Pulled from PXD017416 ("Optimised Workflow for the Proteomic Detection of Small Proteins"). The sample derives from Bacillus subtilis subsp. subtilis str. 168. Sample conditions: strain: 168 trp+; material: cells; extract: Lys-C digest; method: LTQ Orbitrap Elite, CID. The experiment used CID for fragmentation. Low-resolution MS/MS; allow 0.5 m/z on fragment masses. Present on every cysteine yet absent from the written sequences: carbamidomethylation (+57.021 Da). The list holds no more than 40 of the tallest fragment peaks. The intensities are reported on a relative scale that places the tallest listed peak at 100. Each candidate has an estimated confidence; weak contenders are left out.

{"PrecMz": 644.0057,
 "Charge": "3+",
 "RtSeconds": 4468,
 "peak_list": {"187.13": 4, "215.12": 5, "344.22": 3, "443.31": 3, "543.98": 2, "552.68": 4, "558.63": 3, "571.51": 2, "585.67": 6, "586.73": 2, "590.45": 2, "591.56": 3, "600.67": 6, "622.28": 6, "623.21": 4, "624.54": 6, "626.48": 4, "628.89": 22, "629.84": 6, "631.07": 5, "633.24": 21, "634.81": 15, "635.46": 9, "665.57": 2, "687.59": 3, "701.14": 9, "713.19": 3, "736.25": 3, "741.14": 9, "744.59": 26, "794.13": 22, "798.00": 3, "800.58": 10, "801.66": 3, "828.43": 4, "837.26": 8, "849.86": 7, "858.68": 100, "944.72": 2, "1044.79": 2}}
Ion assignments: 590.45 is y5, 665.57 is y11^2, 701.14 is y12^2 +A, 744.59 is y13^2 +S, 794.13 is y14^2 +V, 858.68 is y15^2 +E, 215.12 is b2 +TI, 344.22 is b3 +E, 443.31 is b4 +V
Assignment: TIEVSAERDPAK[Carbamyl]LSWGK
Reliability: moderate
Neutral mass: 1928.995 Da